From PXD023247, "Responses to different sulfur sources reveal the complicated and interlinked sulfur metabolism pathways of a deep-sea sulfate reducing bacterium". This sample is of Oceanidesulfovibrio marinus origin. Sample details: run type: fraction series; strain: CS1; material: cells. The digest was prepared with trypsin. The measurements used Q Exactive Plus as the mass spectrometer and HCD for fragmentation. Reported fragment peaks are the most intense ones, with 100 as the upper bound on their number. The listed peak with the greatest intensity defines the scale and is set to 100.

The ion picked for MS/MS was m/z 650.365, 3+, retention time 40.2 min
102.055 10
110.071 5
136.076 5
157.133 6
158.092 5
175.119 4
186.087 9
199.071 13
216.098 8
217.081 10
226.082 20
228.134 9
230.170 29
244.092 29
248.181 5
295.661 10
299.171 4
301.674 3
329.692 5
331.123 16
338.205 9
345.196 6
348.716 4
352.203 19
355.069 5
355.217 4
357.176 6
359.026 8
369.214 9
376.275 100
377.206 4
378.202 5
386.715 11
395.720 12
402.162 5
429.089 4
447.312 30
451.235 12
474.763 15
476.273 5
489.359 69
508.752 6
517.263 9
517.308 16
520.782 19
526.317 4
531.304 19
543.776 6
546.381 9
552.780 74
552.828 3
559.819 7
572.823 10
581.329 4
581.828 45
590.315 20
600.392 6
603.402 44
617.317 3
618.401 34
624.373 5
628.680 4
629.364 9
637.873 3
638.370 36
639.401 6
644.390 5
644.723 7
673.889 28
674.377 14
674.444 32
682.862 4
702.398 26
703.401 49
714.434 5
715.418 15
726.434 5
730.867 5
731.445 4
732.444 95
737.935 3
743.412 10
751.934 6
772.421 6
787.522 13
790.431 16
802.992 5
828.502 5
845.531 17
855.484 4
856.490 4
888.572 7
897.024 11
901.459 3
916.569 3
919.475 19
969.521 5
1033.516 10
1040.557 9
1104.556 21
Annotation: imm. E at 102.06, cleaved tag at 230.17, internal NAI at 299.17, internal SEN at 331.12, internal INE at 357.18, y1 at 376.28, b1 at 377.21, internal SENA at 402.16, b2 at 476.27, y2 at 489.36, b3-CH4SO at 526.32, b3 at 590.32, y3-H2O at 600.39, y3 at 618.40, b4-CH4SO at 639.40, b4 at 703.40, y4-H2O at 714.43, y4-NH3 at 715.42, b5-CH4SO at 726.43, y4 at 732.44, b5-H2O at 772.42, b5 at 790.43, y5-NH3 at 828.50, y5 at 845.53, b6-H2O at 901.46, y6 at 916.57, b6 at 919.48, b7-CH4SO at 969.52, b7 at 1033.52, b8-CH4SO at 1040.56, b8 at 1104.56
Proposed sequence: (tmt)-M(ox)VNISENAINELK(tmt) (very high, 99%)
Molecular formula: C78[13C]8H147N19[15N]2O27S
Explained intensity: 42%
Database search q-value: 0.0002
Protein: Core domain-containing protein (DQK91_06580, A0A6P1ZJ93)
Location: 1-13
Neutral mass: 1948.073 Da